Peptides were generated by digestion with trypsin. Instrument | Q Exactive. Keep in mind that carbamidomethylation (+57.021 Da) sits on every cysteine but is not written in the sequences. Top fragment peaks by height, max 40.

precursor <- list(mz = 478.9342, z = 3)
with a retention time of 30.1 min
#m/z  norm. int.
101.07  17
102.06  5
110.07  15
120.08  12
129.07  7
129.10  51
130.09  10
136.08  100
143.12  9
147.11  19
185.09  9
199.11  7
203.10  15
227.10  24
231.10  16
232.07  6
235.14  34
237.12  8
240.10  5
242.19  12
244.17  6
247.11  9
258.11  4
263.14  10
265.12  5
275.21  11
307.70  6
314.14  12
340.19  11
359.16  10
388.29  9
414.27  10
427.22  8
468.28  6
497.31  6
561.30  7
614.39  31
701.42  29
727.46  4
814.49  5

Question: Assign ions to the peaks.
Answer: {"147.11": "y1", "275.21": "y2", "388.29": "y3", "614.39": "y5", "307.70": "y5^2", "701.42": "y6", "814.49": "y7", "263.14": "b2", "129.10": "y1-18", "130.09": "y1-17", "235.14": "a2", "185.09": "internal SP", "199.11": "internal PE-28", "203.10": "internal TE-28", "227.10": "internal PE", "231.10": "internal TE", "237.12": "internal YT-28", "240.10": "internal EQ-18", "242.19": "internal LK", "247.11": "internal YT-18", "258.11": "internal EQ", "265.12": "internal YT", "314.14": "internal SPE", "340.19": "internal PEL", "359.16": "internal TEQ", "427.22": "internal ISPE", "468.28": "internal PELK", "101.07": "imm(Q)", "102.06": "imm(E)", "136.08": "imm(Y)"}

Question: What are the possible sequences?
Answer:
- VYTEQISPELKK [0.99]

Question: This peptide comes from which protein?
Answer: Large ribosomal subunit protein uL5 (rplE, S6A979, Treponema pedis), residues 17 to 28.